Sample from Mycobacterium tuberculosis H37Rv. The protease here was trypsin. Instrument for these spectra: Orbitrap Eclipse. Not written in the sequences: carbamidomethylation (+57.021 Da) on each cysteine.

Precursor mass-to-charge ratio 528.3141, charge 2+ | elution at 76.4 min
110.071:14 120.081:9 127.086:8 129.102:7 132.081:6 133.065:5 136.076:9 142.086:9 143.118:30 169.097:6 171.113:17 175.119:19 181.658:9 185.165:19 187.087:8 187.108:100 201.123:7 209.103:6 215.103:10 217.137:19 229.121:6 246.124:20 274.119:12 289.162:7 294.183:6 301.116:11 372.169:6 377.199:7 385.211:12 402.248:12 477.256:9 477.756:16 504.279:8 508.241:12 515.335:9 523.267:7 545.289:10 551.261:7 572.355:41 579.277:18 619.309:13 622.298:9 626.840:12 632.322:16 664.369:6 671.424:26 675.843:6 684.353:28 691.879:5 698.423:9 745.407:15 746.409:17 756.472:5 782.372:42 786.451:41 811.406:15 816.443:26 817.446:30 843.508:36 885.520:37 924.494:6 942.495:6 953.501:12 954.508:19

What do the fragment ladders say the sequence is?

Converting the precursor at m/z 528.3141 (2+) to neutral mass gives 1054.614 Da.

With water plus a proton (19.018) as the starting point, the y ladder from the C-terminus reads:
y1 175.119: +156.101 = R
y? 289.162: +114.043 = maybe N, or G + G
y? 402.248: +113.086 = L/I
y? 515.335: +113.087 = L/I
y? 572.355: +57.020 = G
y? 671.424: +99.069 = V
y? 786.451: +115.027 = D
y? 885.520: +99.069 = V
Spacing between the final y ion and MH+: 170.10 = a gap, perhaps A + V, or G + L/I

With a proton (1.007) as the starting point, the b ladder from the N-terminus reads:
b2 171.113: +170.106 = a gap, perhaps A + V, or G + L/I
b4 385.211: +214.098 = a gap, perhaps D + V

These steps get as far as {170.106}VDVGLL{114.043}R, leaving the gaps open. L is written for L/I.

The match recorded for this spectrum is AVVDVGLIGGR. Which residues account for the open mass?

170.106 = AV (calculated 170.106)
114.043 = GG (calculated 114.043)
Peptide mass: 1054.613 Da (calculated).

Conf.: near certain
Fragment ions:
a2+: 143.118
b2+: 171.113
y1+: 175.119
y3+: 289.162
b4+: 385.211
y4+: 402.248
y5+: 515.335
y6+: 572.355
y7+: 671.424
y8+: 786.451
y9+: 885.520
Probably co-isolated: DVDGQLHALSPICR (3+), giving b2+ 215.103, y4+ 545.289, y5+ 632.322, y6+ 745.407, y7+ 816.443, y8+ 953.501